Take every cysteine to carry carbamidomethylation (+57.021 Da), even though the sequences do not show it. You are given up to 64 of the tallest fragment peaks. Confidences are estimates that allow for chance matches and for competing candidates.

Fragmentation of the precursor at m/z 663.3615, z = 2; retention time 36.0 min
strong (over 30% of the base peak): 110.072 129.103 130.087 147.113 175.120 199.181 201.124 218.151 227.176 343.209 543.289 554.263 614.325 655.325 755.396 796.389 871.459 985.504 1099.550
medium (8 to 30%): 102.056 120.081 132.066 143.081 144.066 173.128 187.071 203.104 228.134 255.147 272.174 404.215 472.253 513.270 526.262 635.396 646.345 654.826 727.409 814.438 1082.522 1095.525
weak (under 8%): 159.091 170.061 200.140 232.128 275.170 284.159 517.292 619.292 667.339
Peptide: IINNGSIAAEAPR, 99%
Modified residues: none
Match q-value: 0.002
Organism: Paracoccus denitrificans
Residues whose order the peaks leave open: none
Interpreted peaks: 102.056: immonium E; 143.081: int(AA); 173.128: int(SI-CO); 175.120: y1; 199.181: a2; 200.140: int(IN-CO); 201.124: int(SI); 227.176: b2; 228.134: int(IN); 255.147: y2-NH3; 272.174: y2; 343.209: y3; 472.253: y4; 526.262: y5-NH3; 543.289: y5; 614.325: y6; 727.409: y7; 814.438: y8; 871.459: y9; 985.504: y10; 1082.522: y11-NH3; 1099.550: y11

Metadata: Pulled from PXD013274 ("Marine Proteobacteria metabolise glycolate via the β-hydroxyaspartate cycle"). Sample: Paracoccus denitrificans PD1222. Sample details: strain: PD1222; material: cells; time: mid-exponential phase; extract: SDS lysate, tryptic peptides (SP3). For digestion, trypsin was used. Mass spectrometer used: Q Exactive.